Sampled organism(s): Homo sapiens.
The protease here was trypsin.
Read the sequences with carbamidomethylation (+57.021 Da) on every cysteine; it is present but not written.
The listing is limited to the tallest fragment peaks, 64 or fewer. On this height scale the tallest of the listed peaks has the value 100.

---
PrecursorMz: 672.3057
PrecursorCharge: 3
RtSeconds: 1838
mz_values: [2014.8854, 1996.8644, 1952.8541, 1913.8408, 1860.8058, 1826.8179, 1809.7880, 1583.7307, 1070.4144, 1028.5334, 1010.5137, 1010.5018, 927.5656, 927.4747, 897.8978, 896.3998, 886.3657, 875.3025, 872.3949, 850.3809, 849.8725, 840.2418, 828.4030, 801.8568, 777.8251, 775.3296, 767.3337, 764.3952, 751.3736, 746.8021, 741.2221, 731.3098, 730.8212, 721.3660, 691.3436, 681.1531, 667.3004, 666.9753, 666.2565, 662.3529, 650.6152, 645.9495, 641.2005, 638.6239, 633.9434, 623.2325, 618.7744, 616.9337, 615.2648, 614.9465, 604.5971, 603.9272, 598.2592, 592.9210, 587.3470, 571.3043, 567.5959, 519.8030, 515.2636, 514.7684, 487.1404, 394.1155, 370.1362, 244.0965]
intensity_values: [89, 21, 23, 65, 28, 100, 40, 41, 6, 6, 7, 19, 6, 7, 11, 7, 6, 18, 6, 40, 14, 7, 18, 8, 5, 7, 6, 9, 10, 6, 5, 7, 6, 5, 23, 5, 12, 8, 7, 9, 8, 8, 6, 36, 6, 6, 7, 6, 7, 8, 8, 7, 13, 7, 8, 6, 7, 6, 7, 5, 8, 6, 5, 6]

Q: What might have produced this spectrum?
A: TSQDY[Phospho]QALTVHDNLAMK
ID confidence: confident, 98%
Not ruled out: none

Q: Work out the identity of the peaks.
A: 691.3436 is y6; 828.4030 is y7; 927.4747 is y8; 1028.5334 is y9; 514.7684 is y9²⁺; 571.3043 is y10²⁺; 1583.7307 is y13; 849.8725 is y14²⁺; 1826.8179 is y15; 1913.8408 is y16; 638.6239 is y16³⁺; 1010.5137 is y9-H2O; 1809.7880 is y15-NH3; 1070.4144 is b9-H2O; 2014.8854 is precursor